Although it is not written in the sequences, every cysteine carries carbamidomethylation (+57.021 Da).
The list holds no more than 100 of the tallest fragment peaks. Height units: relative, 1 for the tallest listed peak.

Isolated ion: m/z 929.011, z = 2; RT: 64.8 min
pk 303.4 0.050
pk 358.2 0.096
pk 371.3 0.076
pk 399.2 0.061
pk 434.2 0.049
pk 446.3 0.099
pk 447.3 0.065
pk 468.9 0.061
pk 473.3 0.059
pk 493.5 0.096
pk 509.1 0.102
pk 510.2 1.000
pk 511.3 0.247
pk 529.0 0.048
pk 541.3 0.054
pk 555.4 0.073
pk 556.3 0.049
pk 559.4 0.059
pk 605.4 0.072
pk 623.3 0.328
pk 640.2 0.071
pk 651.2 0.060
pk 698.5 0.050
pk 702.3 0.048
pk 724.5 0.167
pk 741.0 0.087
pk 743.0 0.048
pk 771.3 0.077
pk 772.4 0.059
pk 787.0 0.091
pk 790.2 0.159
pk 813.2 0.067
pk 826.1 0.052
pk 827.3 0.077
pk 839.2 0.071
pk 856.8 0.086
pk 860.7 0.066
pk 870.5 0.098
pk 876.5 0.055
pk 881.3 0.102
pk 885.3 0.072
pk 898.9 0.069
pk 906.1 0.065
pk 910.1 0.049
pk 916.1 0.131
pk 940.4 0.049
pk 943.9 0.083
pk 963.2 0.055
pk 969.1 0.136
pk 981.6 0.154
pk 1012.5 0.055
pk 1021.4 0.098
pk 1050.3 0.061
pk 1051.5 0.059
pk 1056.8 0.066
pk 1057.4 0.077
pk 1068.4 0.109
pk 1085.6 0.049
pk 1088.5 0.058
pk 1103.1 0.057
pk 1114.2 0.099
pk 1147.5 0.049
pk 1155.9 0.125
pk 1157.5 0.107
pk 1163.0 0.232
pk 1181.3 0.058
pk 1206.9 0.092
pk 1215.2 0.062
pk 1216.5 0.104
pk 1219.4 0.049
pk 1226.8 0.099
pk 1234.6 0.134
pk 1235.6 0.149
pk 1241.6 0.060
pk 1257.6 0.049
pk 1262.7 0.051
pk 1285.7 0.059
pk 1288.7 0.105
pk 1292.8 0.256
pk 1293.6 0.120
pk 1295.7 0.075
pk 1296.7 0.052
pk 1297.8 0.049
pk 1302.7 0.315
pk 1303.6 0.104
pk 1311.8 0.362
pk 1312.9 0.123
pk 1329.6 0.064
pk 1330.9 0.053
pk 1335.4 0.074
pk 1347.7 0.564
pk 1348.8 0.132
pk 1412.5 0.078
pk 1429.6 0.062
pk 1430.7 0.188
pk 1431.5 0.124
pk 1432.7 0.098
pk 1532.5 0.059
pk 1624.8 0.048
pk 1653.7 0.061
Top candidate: ELLAQFSSGSLTLPM(ox)LK(+6) (confidence 65%); or ELLAQFSSGSLTLP(ox)MLK(+6) (confidence 30%)
Too few site-determining ions to place the modification firmly.
Organism: Mus musculus | Neutral mass: 1856.007 Da
Peak annotations (top candidate): a4 at 399.2; y4 at 510.2; y4 isotope at 511.3; b5 at 555.4; y5-H2O at 605.4; y5 at 623.3; b6 at 702.3; y6 at 724.5; b7-H2O at 771.3; b8 at 876.5; y9 at 981.6; y10 at 1068.4; b12-H2O at 1216.5; b12 at 1234.6; y12-NH3 at 1285.7; y12 at 1302.7; y12 isotope at 1303.6; b13-H2O at 1329.6; b13 at 1347.7; b13 isotope at 1348.8; y13 at 1430.7

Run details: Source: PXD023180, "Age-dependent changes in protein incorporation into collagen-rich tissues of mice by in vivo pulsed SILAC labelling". Taxon: Mus musculus. Experimental condition: treatment: pulsed SILAC heavy lysine diet. Digestion protease: trypsin. Fragmentation used: CID. Fragment masses are of low resolution, good to about 0.5 m/z.